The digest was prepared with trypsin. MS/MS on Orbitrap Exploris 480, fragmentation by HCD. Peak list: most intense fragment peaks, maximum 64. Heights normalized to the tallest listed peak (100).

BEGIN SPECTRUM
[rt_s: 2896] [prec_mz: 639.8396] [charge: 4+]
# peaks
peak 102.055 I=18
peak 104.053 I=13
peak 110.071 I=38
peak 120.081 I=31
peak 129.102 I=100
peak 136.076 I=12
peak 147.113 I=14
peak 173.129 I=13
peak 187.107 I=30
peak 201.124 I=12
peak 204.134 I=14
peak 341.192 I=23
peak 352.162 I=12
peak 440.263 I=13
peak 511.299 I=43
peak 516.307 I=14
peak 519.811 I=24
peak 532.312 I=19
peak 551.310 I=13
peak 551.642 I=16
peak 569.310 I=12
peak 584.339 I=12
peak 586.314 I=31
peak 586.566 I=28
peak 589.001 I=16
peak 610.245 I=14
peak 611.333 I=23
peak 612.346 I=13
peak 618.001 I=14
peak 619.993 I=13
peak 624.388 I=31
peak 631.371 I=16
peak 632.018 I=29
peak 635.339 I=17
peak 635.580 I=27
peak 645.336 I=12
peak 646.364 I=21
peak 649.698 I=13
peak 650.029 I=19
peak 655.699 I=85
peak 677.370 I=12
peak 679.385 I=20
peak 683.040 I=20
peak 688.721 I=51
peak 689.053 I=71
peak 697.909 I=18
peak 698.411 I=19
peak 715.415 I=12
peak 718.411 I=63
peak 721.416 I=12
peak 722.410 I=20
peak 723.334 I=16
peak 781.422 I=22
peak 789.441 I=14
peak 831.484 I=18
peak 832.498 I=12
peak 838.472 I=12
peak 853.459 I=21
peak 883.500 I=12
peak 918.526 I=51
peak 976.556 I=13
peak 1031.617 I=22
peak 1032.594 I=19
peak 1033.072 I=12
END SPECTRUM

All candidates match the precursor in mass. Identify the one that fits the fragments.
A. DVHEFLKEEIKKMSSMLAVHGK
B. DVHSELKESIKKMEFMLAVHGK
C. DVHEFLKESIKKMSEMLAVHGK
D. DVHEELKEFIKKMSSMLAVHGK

Choice D (DVHEELKEFIKKMSSMLAVHGK).

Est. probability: 99%
Peaks accounted for: {"imm. E": 102.055, "imm. M": 104.053, "imm. H": 110.071, "imm. F": 120.081, "y1-H2O": 129.102, "y1": 147.113, "a2": 187.107, "y2": 204.134, "y3": 341.192, "b3": 352.162, "y4": 440.263, "y5": 511.299, "y15 3+": 569.310, "y20 4+": 586.314, "y20 4+ isotope": 586.566, "b5": 610.245, "y6": 624.388, "prec-H2O 4+": 635.339, "prec-NH3 4+": 635.580, "y17 3+": 649.698, "y17 3+ isotope": 650.029, "y13 2+": 715.415, "b6": 723.334, "y20 3+": 781.422, "y15 2+": 853.459}
Further peaks fit a co-eluting peptide: RITRPSDVLKLDQEIEAVVLSISVKEQK (5+), giving y4 532.312, y6 718.411, y8 918.526, y9 1031.617